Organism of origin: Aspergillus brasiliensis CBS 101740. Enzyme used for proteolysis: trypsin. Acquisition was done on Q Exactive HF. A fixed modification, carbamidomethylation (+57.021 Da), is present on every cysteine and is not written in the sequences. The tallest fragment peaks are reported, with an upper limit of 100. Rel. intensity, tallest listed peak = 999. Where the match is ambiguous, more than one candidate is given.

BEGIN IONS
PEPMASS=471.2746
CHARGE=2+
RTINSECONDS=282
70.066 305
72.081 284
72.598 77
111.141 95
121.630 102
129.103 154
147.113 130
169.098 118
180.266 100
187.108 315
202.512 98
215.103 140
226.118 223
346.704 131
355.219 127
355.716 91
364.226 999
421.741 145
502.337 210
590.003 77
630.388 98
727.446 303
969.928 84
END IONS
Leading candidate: VDPQLNKK [secure]
Formula: C41H72N12O13; Precursor error: +0.5 ppm; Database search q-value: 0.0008; Organism: Aspergillus brasiliensis; Neutral mass: 940.535 Da; Residues the ladder does not order: L5-K7
Peak identities: y1 147.113; y4 502.337; y5 630.388; y6 727.446; y6^2 364.226; y7^2 421.741; b2 215.103; y1-H2O 129.103; y6-NH3^2 355.716; a2 187.108; PQ internal 226.118; immonium P 70.066; immonium V 72.081